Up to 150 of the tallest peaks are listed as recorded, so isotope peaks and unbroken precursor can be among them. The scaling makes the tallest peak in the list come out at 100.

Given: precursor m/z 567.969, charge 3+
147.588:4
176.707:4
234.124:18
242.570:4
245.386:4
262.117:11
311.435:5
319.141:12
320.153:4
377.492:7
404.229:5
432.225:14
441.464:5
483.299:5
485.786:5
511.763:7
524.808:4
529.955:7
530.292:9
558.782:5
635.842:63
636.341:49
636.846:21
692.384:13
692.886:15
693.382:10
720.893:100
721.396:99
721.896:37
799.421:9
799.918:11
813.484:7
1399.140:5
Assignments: 234.124 = a(2), 262.117 = b(2), 319.141 = b(3), 404.229 = a(4), 432.225 = b(4), 485.786 = y(8)(2+), 529.955 = y(14)(3+), 530.292 = y(14)(3+) isotope, 635.842 = y(11)(2+), 636.341 = y(11)(2+) isotope, 636.846 = y(11)(2+) 2nd isotope, 692.384 = y(12)(2+), 692.886 = y(12)(2+) isotope, 693.382 = y(12)(2+) 2nd isotope, 720.893 = y(13)(2+), 721.396 = y(13)(2+) isotope, 721.896 = y(13)(2+) 2nd isotope
Top candidate: NFGIGQDIQPKRDLT
Reliability: 90%
Formula: C74H120N22O24
Calculated mass: 1700.8846 Da
Intensity explained: 84%
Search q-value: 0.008
Precursor neutral mass: 1700.885 Da

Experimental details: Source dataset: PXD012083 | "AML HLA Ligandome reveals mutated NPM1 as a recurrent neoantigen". The sample analysed here came from Homo sapiens. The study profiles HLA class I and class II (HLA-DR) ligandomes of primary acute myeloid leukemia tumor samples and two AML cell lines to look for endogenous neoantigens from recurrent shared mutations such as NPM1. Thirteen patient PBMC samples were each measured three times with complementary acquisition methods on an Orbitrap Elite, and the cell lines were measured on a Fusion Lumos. Recorded for this sample: material: peripheral blood mononuclear cells; clinical group: acute myeloid leukemia; extract: HLA-bound peptides (immunoprecipitation). Digestion enzyme: none used. Which fragmentation method? CID.